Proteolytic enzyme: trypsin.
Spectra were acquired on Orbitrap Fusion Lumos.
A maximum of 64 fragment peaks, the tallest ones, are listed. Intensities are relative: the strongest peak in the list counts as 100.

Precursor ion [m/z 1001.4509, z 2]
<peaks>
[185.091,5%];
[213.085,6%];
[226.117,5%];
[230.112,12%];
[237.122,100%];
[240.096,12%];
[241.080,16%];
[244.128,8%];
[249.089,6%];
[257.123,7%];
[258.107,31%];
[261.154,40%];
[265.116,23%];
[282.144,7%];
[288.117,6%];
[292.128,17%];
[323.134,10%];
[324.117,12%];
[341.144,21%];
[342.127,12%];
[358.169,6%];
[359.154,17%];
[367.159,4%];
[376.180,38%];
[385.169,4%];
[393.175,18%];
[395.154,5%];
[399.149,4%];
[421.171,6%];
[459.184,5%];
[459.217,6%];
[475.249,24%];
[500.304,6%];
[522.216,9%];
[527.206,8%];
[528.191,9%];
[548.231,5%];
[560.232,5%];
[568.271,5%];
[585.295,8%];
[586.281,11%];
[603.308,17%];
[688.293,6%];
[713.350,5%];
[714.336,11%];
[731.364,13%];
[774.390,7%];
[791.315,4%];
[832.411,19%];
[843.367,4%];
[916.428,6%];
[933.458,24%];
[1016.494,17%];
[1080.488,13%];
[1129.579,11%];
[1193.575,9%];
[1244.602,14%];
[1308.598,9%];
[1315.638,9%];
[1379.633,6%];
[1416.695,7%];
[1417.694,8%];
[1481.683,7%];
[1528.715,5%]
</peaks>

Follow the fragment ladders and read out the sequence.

The precursor is at m/z 1001.4509, its charge is 2+, and its neutral mass is 2000.887 Da.

y ladder, starting at 19.018 for water plus a proton, read from the C-terminus:
y2 261.154: +242.136 = a gap, perhaps E + L/I, or K + N
y3 376.180: +115.026 = D
y4 475.249: +99.069 = V
y5 603.308: +128.059 = Q
y6 731.364: +128.056 = Q
y7 832.411: +101.047 = T
y8 933.458: +101.047 = T
y9 1080.488: +147.030 = M(+15.99)
y10 1193.575: +113.087 = L/I
y11 1308.598: +115.023 = D
y12 1379.633: +71.035 = A
Gap from the last y ion to MH+: 622.26 = residues left unassigned

Reading from the N-terminal end, the b series starts at a proton (1.007):
b2 265.116: +264.109 = a gap, perhaps T + Y
b3 393.175: +128.059 = Q
b4 522.216: +129.041 = E

b 522.216 plus y 1379.633 differs from the neutral mass plus two protons by 101.05 = T

That gives <264.109>QETADLM(+15.99)TTQQVD<242.136>; these steps do not settle the rest. Mass does not tell L from I, so L stands for either.

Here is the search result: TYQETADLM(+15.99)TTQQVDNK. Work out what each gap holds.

The gap of 264.109 is TY, calculated 264.111.
The gap of 242.136 is NK, calculated 242.138.
The whole peptide comes to 2000.900 Da, against 2000.887 measured.

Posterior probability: 0.99
Fragment annotation: 230.11 int(TQ); 237.12 a2; 240.10 int(QE-H2O); 244.13 y2-NH3; 249.09 int(M(+15.99)T); 257.12 int(QQ); 258.11 int(QE); 261.15 y2; 265.12 b2; 288.12 int(TAD); 292.13 int(YQ); 358.17 y3-H2O; 359.15 y3-NH3; 376.18 y3; 393.18 b3; 421.17 int(YQE); 459.22 int(TTQQ); 475.25 y4; 522.22 b4; 585.30 y5-H2O; 586.28 y5-NH3; 603.31 y5; 713.35 y6-H2O; 714.34 y6-NH3; 731.36 y6; 791.32 b7-H2O; 832.41 y7; 916.43 y8-NH3; 933.46 y8; 1016.49 y9-CH4SO; 1080.49 y9; 1129.58 y10-CH4SO; 1193.58 y10; 1244.60 y11-CH4SO; 1308.60 y11; 1315.64 y12-CH4SO; 1379.63 y12; 1416.70 y13-CH4SO; 1417.69 y13-CH4SO+i